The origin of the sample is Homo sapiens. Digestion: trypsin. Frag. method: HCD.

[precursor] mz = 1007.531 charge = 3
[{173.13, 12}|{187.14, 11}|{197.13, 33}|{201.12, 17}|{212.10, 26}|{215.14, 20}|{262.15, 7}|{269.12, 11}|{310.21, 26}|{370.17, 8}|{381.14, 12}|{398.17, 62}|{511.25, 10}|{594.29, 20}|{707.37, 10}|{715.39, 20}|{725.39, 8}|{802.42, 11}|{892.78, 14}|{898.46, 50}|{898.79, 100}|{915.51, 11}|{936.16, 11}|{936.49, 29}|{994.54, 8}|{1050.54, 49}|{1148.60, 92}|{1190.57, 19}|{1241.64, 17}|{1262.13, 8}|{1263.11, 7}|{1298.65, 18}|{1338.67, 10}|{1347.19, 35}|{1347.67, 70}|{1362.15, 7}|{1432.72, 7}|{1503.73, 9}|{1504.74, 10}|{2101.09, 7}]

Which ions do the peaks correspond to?
y(2) at 262.15, y(6) at 715.39, y(7) at 802.42, y(8) at 915.51, y(10) at 1190.57, y(12) at 1432.72, y(13) at 1503.73, y(18)^2+ at 1050.54, y(20)^2+ at 1148.60, y(22)^2+ at 1241.64, y(23)^2+ at 1298.65, y(24)^2+ at 1347.19, y(24)^3+ at 898.46, y(25)^3+ at 936.16, b(2) at 215.14, b(7) at 725.39, y(24)-NH3^2+ at 1338.67, b(2)-H2O at 197.13, b(3)-H2O at 310.21, b(7)-H2O at 707.37, a(2) at 187.14, LS-CO internal at 173.13, LS internal at 201.12, PN internal at 212.10, PNG internal at 269.12, PNGE internal at 398.17, PNGEPV internal at 594.29, y(24)^3+ isotope at 898.79, y(25)^3+ isotope at 936.49, y(13) isotope at 1504.74

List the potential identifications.
LTLPNGEPVPC[Carbamidomethyl]LLLANKC[Carbamidomethyl]DLSPWAVSR
How sure: confident